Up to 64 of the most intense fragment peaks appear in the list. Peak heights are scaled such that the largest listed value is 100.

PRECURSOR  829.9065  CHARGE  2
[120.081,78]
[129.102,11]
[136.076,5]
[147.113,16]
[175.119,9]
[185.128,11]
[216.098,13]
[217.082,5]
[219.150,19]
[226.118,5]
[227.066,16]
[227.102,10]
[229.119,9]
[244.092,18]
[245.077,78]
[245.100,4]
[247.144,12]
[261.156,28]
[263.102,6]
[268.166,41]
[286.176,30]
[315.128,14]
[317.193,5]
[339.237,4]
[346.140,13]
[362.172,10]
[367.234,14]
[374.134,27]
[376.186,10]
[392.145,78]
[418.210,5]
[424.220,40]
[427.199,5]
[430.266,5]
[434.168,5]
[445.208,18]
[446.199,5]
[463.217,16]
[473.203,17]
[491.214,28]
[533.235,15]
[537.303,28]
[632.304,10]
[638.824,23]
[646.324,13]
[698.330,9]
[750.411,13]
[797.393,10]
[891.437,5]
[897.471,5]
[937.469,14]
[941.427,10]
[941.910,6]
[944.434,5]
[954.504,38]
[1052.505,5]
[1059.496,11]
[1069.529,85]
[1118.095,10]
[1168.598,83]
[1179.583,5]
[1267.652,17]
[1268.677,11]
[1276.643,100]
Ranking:
- EDFVVDGFNVLYNK, firm, 99%
Molecular formula: C77H111N17O24
Calculated mass: 1657.7988 Da
Mass error: -0.2 ppm
Explained intensity: 60%
Cleavages seen: 10 of 13
From protein: Pyridoxal-dependent decarboxylase domain-containing protein 1 (PDXDC1, Q6P996)
Residues: 159-172
Observed mass: 1657.798 Da
Order not fixed by the main ion series: E1-D2, G7-F8, N9-V10
Fragment assignments:
120.081 imm. F
129.102 y1-H2O+
136.076 imm. Y
147.113 y1+
217.082 a2+
219.150 internal FV-CO
227.066 b2-H2O+
245.077 b2+
247.144 internal FV
261.156 y2+
263.102 internal DF
362.172 internal DFV
374.134 b3-H2O+
392.145 b3+
418.210 internal GFNV
424.220 y3+
434.168 internal DGFN
463.217 a4+
473.203 b4-H2O+
491.214 b4+
537.303 y4+
750.411 y6+
937.469 y8-NH3+
954.504 y8+
1052.505 y9-NH3+
1069.529 y9+
1168.598 y10+

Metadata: Material from Homo sapiens was analysed. Conditions of this sample: run type: fraction series; strain: Hep3B; material: cells; health: hepatocellular carcinoma; method: Q Exactive, data-dependent LC-MS/MS; fraction: fraction 7. Fragment ions were generated by HCD.